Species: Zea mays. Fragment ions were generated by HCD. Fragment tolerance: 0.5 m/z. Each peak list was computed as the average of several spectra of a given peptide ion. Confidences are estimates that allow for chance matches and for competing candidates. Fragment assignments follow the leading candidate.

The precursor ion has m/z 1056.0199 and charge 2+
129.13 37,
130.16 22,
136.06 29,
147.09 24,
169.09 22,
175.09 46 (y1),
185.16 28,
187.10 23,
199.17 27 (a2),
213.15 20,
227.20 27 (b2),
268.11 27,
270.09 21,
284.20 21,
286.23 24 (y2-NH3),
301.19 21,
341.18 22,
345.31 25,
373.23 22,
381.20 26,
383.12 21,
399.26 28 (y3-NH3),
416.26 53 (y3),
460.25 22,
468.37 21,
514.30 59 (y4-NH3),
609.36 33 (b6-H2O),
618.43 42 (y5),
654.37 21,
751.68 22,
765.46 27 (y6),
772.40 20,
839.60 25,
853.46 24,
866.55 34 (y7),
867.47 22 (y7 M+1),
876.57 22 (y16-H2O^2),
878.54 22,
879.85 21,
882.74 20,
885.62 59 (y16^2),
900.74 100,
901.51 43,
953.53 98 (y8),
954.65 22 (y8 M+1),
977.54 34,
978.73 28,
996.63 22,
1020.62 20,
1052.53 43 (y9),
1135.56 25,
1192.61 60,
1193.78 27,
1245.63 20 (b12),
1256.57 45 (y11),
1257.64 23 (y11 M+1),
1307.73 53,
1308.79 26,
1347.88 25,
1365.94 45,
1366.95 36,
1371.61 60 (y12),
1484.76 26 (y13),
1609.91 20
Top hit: ILDPSTLDGM(+15.99)VSTFSDLQR (confidence 0.99)
Mods: oxidation on M10 | Elemental formula: C90H147N23O33S | Share of listed intensity explained: 41% | Bond coverage: 12 of 18 | Order not shown by the fragments: P4-T6, G9-M10, S15-D16, L17-Q18